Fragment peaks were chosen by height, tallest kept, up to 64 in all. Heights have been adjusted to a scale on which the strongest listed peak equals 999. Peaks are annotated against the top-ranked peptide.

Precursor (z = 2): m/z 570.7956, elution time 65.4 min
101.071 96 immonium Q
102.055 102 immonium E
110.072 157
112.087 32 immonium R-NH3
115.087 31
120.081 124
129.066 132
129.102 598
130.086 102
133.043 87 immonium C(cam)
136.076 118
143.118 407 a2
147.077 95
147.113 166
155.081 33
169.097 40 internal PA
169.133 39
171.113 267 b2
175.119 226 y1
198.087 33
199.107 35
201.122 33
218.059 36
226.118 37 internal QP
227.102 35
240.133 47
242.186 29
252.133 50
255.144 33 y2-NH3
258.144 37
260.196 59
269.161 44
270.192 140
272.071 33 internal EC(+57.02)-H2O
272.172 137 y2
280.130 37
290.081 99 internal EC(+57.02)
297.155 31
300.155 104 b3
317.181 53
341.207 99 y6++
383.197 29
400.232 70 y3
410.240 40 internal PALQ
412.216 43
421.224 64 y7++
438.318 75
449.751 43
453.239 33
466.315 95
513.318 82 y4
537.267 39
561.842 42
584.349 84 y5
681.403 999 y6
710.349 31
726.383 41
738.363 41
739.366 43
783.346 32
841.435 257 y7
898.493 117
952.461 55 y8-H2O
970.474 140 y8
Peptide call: GLEC(+57.02)PALQPR
How sure: very strong, 99%
Precursor error: +0.8 ppm | Intensity explained: 54%

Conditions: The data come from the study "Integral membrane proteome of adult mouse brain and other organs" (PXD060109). The biological material was derived from Mus musculus. Conditions of this sample: genotype: wild type; material: spleen; extract: integral membrane fraction (carbonate-extracted); time: adult. The digest was prepared with trypsin.